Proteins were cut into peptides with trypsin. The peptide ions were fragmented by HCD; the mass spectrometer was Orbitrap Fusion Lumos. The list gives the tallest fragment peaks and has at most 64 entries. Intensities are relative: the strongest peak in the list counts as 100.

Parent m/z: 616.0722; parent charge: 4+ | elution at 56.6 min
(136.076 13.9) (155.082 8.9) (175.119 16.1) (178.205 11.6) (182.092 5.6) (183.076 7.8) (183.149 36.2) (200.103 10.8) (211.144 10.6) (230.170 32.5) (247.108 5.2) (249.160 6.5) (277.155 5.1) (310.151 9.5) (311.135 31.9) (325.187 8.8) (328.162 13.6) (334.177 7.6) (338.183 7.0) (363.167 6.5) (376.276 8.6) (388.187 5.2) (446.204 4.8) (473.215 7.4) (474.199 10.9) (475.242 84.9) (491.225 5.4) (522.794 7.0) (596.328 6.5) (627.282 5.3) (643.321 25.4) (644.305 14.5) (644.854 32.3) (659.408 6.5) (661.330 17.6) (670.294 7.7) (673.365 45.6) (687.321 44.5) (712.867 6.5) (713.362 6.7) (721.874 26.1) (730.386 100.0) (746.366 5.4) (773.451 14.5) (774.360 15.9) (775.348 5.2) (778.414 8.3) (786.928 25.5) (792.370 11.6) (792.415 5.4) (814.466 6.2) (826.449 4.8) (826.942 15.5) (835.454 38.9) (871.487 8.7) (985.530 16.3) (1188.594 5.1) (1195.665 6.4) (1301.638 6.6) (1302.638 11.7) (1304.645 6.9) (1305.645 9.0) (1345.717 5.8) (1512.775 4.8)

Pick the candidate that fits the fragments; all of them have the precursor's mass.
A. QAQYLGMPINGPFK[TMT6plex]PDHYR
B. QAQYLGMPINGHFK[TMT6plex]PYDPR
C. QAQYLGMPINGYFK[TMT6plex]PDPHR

Candidate A. Totals of matched b and y ions: 18 for A, 13 for B and 13 for C.

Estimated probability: 99%
Matched peaks: 730.386 -> y10^2, 475.242 -> y3, 673.365 -> y9^2, 687.321 -> y5, 835.454 -> y12^2, 183.149 -> PI-CO internal, 230.170 -> intact tag, 644.854 -> y8^2, 311.135 -> b3-NH3, 721.874 -> y10-NH3^2, 786.928 -> y11^2, 643.321 -> b6-H2O, 661.330 -> b6, 175.119 -> y1, 774.360 -> b7-H2O, 826.942 -> y12-NH3^2, 644.305 -> b6-NH3, 136.076 -> imm(Y), 328.162 -> b3, 792.370 -> b7, 474.199 -> b4-NH3, 200.103 -> b2, 211.144 -> PI internal, 310.151 -> b3-H2O, 155.082 -> GP internal, 325.187 -> PIN internal, 778.414 -> y18^3, 183.076 -> b2-NH3, 670.294 -> y5-NH3, 334.177 -> YLG internal, 473.215 -> b4-H2O, 338.183 -> y2, 522.794 -> y6^2, 596.328 -> y7^2, 659.408 -> GPFK[TMT6plex] internal, 249.160 -> YL-CO internal, 363.167 -> AQY internal, 814.466 -> PFK[TMT6plex]PD internal, 1345.717 -> y9, 182.092 -> b2-H2O, 491.225 -> b4, 775.348 -> b7-NH3, 277.155 -> YL internal, 826.449 -> y12-H2O^2